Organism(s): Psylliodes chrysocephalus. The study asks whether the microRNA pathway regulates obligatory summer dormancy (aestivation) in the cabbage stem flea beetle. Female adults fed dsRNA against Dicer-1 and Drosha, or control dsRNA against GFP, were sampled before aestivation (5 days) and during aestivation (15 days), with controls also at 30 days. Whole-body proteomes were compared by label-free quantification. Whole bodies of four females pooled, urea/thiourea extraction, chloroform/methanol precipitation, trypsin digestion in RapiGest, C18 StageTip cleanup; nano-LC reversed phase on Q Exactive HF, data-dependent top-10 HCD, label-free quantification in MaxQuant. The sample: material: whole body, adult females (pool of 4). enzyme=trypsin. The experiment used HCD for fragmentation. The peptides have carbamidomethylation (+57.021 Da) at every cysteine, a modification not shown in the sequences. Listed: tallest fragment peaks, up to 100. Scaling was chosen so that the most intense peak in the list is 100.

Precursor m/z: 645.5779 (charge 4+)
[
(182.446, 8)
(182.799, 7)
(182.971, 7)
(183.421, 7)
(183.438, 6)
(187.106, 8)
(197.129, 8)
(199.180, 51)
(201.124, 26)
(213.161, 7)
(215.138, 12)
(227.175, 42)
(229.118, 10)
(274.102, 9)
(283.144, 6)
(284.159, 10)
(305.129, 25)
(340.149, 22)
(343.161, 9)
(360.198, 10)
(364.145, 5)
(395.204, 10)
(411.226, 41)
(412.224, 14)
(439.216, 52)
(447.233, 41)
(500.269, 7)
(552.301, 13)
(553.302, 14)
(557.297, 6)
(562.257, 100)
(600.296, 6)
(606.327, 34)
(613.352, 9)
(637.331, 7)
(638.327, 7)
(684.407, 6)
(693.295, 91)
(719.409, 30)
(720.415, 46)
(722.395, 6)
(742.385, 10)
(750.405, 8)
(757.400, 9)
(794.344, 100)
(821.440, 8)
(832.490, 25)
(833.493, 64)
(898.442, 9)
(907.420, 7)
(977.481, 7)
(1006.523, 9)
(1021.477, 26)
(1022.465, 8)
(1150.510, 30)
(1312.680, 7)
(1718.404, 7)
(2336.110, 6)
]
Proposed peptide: ILTGDLESSLTSLVENLTMDSANR (99%)
Modified residues: none | Precursor mass error: +1.1 ppm | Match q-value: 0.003 | Protein match: ENTH domain-containing protein (PSYICH_LOCUS865, A0A9P0G6V6) | Residues: 508-531 | Observed mass: 2578.282 Da | Stretches of unproven order: T3-D5, E7-V14, A22-R24
Fragment ions: y(3) +ANR at 360.198; y(4) +S at 447.233; y(5) +D at 562.257; y(6) +M at 693.295; y(7) +T at 794.344; y(8) +L at 907.420; y(9) +N at 1021.477; y(10) +E at 1150.510; b(2) +IL at 227.175; b(5) +TGD at 500.269; b(6) +L at 613.352; y(22)-NH3 at 2336.110; b(9)-H2O at 898.442; b(13)-H2O at 1312.680; a(2) at 199.180; int(LT-H2O) at 197.129; int(SL) at 201.124; int(LV) at 213.161; int(LT) at 215.138; int(DL) at 229.118; int(TGD) at 274.102; int(VEN) at 343.161